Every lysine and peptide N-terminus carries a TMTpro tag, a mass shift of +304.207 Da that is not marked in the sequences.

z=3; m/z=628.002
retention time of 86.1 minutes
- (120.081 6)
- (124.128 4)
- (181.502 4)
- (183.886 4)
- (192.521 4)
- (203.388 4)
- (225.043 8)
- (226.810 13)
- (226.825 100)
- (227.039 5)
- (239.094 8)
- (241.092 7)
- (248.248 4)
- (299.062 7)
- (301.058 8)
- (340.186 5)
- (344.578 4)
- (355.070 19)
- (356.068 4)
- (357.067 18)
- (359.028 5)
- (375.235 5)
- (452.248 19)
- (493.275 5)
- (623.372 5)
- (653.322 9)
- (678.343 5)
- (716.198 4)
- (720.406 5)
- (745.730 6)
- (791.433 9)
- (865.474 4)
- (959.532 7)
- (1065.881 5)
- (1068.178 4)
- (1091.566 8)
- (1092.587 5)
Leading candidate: M(+15.99)PELPELVYDSLR
Posterior probability: 0.50
Next best: M(+15.99)PEIPELVYDSLR (confidence 0.50)
Mass alone cannot separate the I and L versions.
Observed mass: 1880.984 Da
Marked peaks for the first candidate: {"452.248": "b1+", "791.433": "b4+", "653.322": "y5+", "1091.566": "y9+", "375.235": "y3+", "678.343": "b3+", "865.474": "y7+"}

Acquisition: The protease here was trypsin. The instrument used was Orbitrap Fusion Lumos.